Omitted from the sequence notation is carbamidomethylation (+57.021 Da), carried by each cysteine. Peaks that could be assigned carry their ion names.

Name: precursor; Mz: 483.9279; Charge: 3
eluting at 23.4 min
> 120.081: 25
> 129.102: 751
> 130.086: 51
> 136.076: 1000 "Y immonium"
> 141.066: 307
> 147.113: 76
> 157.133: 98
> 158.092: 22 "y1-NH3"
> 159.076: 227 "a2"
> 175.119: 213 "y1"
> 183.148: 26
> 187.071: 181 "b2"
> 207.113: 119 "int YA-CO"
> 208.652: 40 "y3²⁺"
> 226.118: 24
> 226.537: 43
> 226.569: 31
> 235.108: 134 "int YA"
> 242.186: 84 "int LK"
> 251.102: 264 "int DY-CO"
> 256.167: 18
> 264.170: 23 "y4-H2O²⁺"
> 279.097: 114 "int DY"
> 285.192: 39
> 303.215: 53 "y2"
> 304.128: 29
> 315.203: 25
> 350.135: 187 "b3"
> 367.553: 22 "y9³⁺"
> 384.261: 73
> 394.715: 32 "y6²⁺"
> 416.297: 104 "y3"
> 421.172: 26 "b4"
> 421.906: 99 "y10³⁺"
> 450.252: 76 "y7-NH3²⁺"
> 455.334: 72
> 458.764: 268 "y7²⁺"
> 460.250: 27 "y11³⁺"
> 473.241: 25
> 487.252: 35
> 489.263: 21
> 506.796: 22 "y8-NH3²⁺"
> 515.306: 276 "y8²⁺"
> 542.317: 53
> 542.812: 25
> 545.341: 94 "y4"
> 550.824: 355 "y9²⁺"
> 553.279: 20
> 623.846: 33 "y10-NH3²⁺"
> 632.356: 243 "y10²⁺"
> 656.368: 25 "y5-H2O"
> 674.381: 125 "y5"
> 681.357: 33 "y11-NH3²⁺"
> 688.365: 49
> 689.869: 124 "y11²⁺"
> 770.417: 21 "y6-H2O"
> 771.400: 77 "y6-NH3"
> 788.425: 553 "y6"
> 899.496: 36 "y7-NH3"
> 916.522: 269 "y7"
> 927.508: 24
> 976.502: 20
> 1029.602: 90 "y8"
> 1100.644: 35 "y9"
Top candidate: ADYALKNEELKR (very high, 99%)
PTMs: none
Calculated mass: 1448.7623 Da
Precursor error: -0.3 ppm
Explained intensity: 75%
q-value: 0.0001
Organism: Fervidobacterium pennivorans
Observed mass: 1448.762 Da
Order not fixed by the main ion series: none

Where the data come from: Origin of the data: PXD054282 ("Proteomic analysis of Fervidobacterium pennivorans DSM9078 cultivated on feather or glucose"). Sample source (organism): Fervidobacterium pennivorans DSM 9078. Experimental condition: strain: DSM 9078; genome: CP003260. Protease: trypsin. Mass spectrometer used: Orbitrap Exploris 480.